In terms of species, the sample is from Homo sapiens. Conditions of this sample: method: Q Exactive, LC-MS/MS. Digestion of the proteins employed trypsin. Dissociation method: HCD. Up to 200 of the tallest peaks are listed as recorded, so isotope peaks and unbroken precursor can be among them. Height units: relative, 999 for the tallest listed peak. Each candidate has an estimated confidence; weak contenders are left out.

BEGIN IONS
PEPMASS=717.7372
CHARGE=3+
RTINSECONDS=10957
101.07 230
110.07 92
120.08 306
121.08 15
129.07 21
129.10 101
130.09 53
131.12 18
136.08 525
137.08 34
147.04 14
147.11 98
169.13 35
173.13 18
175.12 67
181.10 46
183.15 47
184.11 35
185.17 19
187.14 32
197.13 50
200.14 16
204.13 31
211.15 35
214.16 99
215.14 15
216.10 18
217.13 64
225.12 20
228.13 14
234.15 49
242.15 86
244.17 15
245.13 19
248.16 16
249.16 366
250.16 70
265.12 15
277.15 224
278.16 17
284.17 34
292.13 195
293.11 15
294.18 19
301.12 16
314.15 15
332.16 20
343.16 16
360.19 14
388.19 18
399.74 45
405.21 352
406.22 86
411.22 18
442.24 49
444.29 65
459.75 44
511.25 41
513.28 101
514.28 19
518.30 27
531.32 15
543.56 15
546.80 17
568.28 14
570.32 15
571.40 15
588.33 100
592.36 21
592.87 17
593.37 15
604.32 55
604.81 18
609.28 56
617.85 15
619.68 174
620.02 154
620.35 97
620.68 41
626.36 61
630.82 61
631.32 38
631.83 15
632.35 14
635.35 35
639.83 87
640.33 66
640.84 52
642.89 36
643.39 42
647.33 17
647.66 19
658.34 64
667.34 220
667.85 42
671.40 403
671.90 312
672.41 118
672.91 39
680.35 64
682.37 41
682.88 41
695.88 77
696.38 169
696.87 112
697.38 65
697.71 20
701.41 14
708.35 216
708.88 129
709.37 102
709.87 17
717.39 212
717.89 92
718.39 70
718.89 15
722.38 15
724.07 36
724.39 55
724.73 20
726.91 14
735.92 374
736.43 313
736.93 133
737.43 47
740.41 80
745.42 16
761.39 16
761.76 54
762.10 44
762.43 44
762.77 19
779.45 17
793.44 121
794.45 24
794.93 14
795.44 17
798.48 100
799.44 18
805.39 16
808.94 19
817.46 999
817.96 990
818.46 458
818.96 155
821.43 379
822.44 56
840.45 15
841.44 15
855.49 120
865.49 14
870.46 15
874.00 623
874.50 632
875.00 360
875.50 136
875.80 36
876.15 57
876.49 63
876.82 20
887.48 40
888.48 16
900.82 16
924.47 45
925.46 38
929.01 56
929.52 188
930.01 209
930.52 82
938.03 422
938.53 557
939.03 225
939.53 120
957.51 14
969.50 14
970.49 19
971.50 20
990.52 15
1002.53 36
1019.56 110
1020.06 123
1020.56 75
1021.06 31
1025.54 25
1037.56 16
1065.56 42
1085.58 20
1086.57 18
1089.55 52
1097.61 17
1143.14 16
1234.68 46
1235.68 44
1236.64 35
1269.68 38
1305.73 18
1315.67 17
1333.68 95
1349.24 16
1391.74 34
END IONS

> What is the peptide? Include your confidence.
IYQIYEGTSQIQRLIVAR
Conf.: almost certain

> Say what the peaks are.
101.07: Imm-Q, 136.08: Imm-Y, 137.08: Imm-Y isotope, 175.12: y1, 214.16: internal-QI-CO, 216.10: internal-SQ, 242.15: internal-QI, 249.16: a2, 250.16: a2 isotope, 265.12: internal-YE-CO, 277.15: b2, 278.16: b2 isotope, 292.13: internal-YQ, 293.11: internal-YE, 388.19: b3-NH3, 405.21: b3, 406.22: b3 isotope, 518.30: b4, 568.28: internal-YQIY, 592.36: y10++, 592.87: y10++ isotope, 593.37: y10++ 2nd isotope, 642.89: y11++, 643.39: y11++ isotope, 671.40: y12++, 671.90: y12++ isotope, 672.41: y12++ 2nd isotope, 672.91: y12++ 3rd isotope, 735.92: y13++, 736.43: y13++ isotope, 736.93: y13++ 2nd isotope, 737.43: y13++ 3rd isotope, 808.94: y14-NH3++, 817.46: y14++, 817.96: y14++ isotope, 818.46: y14++ 2nd isotope, 818.96: y14++ 3rd isotope, 874.00: y15++, 874.50: y15++ isotope, 875.00: y15++ 2nd isotope, 875.50: y15++ 3rd isotope, 929.01: y16-H2O++, 929.52: y16-NH3++, 930.01: y16-NH3++ isotope, 930.52: y16-NH3++ 2nd isotope, 938.03: y16++, 938.53: y16++ isotope, 939.03: y16++ 2nd isotope, 939.53: y16++ 3rd isotope, 1019.56: y17++, 1020.06: y17++ isotope, 1020.56: y17++ 2nd isotope, 1021.06: y17++ 3rd isotope
Probably co-isolated: GRTMYVIPFSM[+15.9949]GPLGSPLSK (3+, m/z 718.71): 147.11: y1, 234.15: y2, 531.32: y5, 588.33: y6, 609.28: b5, 708.35: b6, 821.43: b7, 855.49: y9, 1002.53: y10, 1065.56: b9, 1236.64: y12, 1333.68: y13